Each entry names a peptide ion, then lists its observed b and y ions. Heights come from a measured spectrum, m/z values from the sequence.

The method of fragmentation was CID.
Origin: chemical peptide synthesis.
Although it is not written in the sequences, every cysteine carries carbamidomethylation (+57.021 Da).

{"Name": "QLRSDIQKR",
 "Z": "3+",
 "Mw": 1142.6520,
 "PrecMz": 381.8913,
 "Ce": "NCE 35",
 "mz": [175.119, 199.629, 216.140, 242.150, 243.145, 272.682, 300.659, 303.214, 330.195, 357.201, 373.711, 398.251, 421.230, 431.272, 485.283, 508.304, 544.357, 600.310, 659.383, 713.394, 746.416, 841.453],
 "i": [17, 1, 4, 5, 5, 100, 1, 31, 6, 5, 11, 16, 2, 60, 57, 1, 9, 89, 7, 7, 3, 2],
 "ann": ["y1", "b3++", "y3++", "b2", "b4++", "y4++", "b5++", "y2", "y5++", "b6++", "y6++", "b3", "b7++", "y3", "b4", "y8++", "y4", "b5", "y5", "b6", "y6", "b7"]}

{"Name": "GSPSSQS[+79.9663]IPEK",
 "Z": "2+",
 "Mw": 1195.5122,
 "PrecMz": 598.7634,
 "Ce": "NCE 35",
 "mz": [373.208, 391.178, 416.178, 478.210, 486.292, 526.737, 544.236, 570.253, 711.234, 824.319, 1050.414],
 "i": [100, 2, 1, 2, 28, 4, 2, 2, 2, 14, 2],
 "ann": ["y3", "y6++", "b5", "y8++", "y4", "y9++", "b6", "y10++", "b7", "b8", "b10"]}

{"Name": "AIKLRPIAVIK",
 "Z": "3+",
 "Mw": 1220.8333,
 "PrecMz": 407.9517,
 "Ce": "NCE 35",
 "mz": [147.113, 157.115, 185.128, 260.197, 291.708, 320.723, 396.776, 398.774, 432.295, 455.316, 481.829, 519.363, 538.371, 575.905, 640.439, 962.651],
 "i": [3, 12, 6, 1, 4, 1, 3, 11, 2, 24, 13, 100, 7, 4, 3, 2],
 "ann": ["y1", "b3++", "b2", "y2", "b5++", "y6++", "b7++", "y7++", "b8++", "y8++", "b9++", "y9++", "b10++", "y10++", "y6", "b9"]}

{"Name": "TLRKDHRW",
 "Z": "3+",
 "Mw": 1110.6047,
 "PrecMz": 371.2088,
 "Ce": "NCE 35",
 "mz": [186.124, 205.097, 215.139, 249.632, 307.685, 361.198, 371.240, 449.244, 454.265, 498.257, 499.335, 505.786, 613.284, 614.362],
 "i": [1, 5, 6, 68, 100, 12, 3, 27, 30, 57, 29, 20, 3, 38],
 "ann": ["b3++", "y1", "b2", "y3++", "b5++", "y2", "b3", "y6++", "b7++", "y3", "b4", "y7++", "y4", "b5"]}

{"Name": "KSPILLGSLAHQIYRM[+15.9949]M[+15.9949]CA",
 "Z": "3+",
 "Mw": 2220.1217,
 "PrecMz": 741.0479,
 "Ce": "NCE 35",
 "mz": [216.134, 250.086, 313.187, 355.234, 397.121, 398.750, 426.271, 432.164, 539.355, 544.156, 552.735, 559.340, 621.265, 623.369, 652.439, 656.783, 679.911, 700.258, 709.461, 713.325, 756.841, 761.443, 785.352, 796.493, 839.494, 841.894, 863.321, 898.436, 909.577, 913.011, 954.978, 976.405, 980.614, 986.529, 1003.505, 1047.021, 1066.544, 1104.464, 1117.673, 1241.522, 1245.731],
 "i": [1, 2, 1, 2, 2, 5, 3, 2, 5, 4, 2, 5, 8, 15, 12, 4, 9, 11, 19, 4, 4, 4, 24, 2, 7, 30, 13, 31, 3, 4, 6, 10, 6, 7, 100, 84, 1, 6, 5, 2, 3],
 "ann": ["b2", "y2", "b3", "b7++", "y3", "b8++", "b4", "y6++", "b5", "y4", "y8++", "b11++", "y9++", "b12++", "b6", "y10++", "b13++", "y5", "b7", "y11++", "y12++", "b14++", "y13++", "b8", "b15++", "y14++", "y6", "y15++", "b9", "b16++", "y16++", "y7", "b10", "b17++", "y17++", "y18++", "b18++", "y8", "b11", "y9", "b12"]}

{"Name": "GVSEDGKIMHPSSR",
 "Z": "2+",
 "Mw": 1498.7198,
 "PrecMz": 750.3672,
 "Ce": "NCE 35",
 "mz": [244.129, 262.151, 349.183, 373.172, 414.213, 446.236, 478.261, 488.199, 506.771, 527.753, 545.220, 564.285, 576.279, 583.295, 619.795, 628.806, 663.311, 672.322, 673.315, 714.335, 721.856, 786.399, 827.419, 917.440, 955.514, 1012.536, 1054.499, 1127.563, 1151.551, 1238.583, 1256.605, 1325.615, 1343.637],
 "i": [2, 3, 4, 2, 2, 100, 1, 8, 27, 5, 5, 15, 2, 74, 3, 4, 4, 34, 15, 80, 12, 27, 66, 27, 9, 34, 73, 11, 2, 2, 1, 4, 5],
 "ann": ["b3", "y2", "y3", "b4", "y7++", "y4", "y8++", "b5", "y9++", "b10++", "b6", "y10++", "b11++", "y5", "b12++", "y11++", "b13++", "y12++", "b7", "y6", "y13++", "b8", "y7", "b9", "y8", "y9", "b10", "y10", "b11", "b12", "y11", "b13", "y12"]}

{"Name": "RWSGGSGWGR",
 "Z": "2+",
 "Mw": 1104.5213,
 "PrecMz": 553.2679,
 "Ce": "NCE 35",
 "mz": [175.119, 232.140, 343.188, 430.220, 466.212, 475.241, 487.241, 544.263, 562.273, 619.295, 631.295, 676.316, 688.316, 763.348, 874.395, 931.417, 949.427],
 "i": [3, 1, 2, 3, 2, 3, 2, 100, 1, 2, 3, 6, 8, 17, 14, 13, 29],
 "ann": ["y1", "y2", "b2", "b3", "b9++", "y4", "b4", "b5", "y5", "y6", "b6", "y7", "b7", "y8", "b8", "b9", "y9"]}

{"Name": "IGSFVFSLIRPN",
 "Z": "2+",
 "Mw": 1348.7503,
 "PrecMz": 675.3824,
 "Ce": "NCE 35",
 "mz": [230.114, 258.145, 386.215, 405.213, 499.299, 504.282, 546.814, 560.829, 609.356, 612.383, 618.840, 651.350, 699.415, 738.382, 846.483, 851.466, 945.552, 964.550, 1092.620, 1120.651, 1179.652, 1236.674],
 "i": [27, 1, 49, 3, 54, 23, 3, 26, 4, 21, 1, 11, 46, 5, 95, 20, 21, 25, 4, 100, 1, 1],
 "ann": ["y2", "b3", "y3", "b4", "y4", "b5", "y9++", "b10++", "b11++", "y5", "y11++", "b6", "y6", "b7", "y7", "b8", "y8", "b9", "y9", "b10", "y10", "y11"]}

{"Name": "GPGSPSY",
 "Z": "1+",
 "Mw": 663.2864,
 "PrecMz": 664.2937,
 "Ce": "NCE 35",
 "mz": [269.113, 299.135, 366.166, 396.188, 453.198, 483.220, 607.272],
 "i": [8, 5, 100, 3, 5, 8, 2],
 "ann": ["y2", "b4", "y3", "b5", "y4", "b6", "y6"]}